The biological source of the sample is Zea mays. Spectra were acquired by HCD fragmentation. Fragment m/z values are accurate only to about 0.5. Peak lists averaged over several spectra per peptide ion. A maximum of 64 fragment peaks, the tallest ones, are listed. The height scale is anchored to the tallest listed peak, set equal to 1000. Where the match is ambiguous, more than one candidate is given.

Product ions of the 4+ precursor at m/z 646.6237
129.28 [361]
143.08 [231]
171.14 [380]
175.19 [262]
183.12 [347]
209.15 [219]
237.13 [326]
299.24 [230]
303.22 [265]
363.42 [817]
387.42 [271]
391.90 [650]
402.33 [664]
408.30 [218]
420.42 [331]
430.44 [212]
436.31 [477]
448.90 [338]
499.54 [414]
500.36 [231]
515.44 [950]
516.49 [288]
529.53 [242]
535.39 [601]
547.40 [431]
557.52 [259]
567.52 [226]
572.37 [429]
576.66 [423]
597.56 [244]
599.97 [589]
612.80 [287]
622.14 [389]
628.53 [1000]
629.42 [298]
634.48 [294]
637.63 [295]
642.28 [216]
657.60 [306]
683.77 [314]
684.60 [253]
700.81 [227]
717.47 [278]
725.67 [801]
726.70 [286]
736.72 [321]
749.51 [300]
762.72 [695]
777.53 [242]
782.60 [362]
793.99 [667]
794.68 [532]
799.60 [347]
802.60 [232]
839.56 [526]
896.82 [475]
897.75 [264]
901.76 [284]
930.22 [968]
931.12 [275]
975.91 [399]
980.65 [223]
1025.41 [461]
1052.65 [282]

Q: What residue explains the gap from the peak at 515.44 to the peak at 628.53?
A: It works out to 113.09, which fits leucine or isoleucine (L/I) (residue mass 113.08).

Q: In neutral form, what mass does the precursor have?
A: The neutral mass is 2582.466 Da, from (m/z − 1.00728) × 4.

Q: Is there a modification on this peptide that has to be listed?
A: The answer is no.

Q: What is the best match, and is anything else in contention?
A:
1) VAQHVVDVLRPVSADTGGGPLLVRK (99%)

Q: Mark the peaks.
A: y2+ 303.22, y3+ 402.33, y4+ 515.44, y5+ 628.53, y6+ 725.67, y6++ 363.42, y7+ 782.60, y7++ 391.90, y8+ 839.56, y8++ 420.42, y9+ 896.82, y9++ 448.90, y10++ 499.54, y18+++ 612.80, y19++ 975.91, y20++ 1025.41, y22+++ 762.72, b2+ 171.14, b3+ 299.24, b4+ 436.31, b5+ 535.39, b6+ 634.48, b7+ 749.51, b12++ 657.60, b13++ 700.81, b14++ 736.72, b15++ 793.99, b18++ 901.76, b19++ 930.22, y10-NH3+ 980.65, a4+ 408.30, parent-H2O++++ 642.28, y4+ 13C 516.49, y5+ 13C 629.42, y6+ 13C 726.70, y9+ 13C 897.75